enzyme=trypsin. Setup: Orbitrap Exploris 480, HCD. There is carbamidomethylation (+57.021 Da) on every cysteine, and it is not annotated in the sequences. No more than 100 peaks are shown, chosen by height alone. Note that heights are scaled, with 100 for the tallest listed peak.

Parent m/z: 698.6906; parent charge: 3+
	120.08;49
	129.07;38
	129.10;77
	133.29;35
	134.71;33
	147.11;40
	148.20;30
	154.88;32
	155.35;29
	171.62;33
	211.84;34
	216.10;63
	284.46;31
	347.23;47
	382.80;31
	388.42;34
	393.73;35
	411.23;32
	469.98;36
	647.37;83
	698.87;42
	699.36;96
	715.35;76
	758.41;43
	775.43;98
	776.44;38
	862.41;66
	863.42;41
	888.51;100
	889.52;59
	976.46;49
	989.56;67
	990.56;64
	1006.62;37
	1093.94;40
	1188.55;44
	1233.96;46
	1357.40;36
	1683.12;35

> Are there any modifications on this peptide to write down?
No modifications to list.

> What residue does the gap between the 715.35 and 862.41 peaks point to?
Taking the difference yields 147.06, in agreement with phenylalanine (F), residue mass 147.07.

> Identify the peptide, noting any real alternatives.
#1 TNSRQQFNETLQSNVSLK, very high

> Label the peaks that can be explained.
* 147.11 = y1
* 347.23 = y3
* 647.37 = y6
* 775.43 = y7
* 888.51 = y8
* 989.56 = y9
* 216.10 = b2
* 715.35 = b6
* 862.41 = b7
* 976.46 = b8
* 129.10 = y1-H2O
* 758.41 = y7-NH3
* 1188.55 = b10-H2O
* 120.08 = Imm-F
* 776.44 = y7 isotope
* 863.42 = b7 isotope
* 889.52 = y8 isotope
* 990.56 = y9 isotope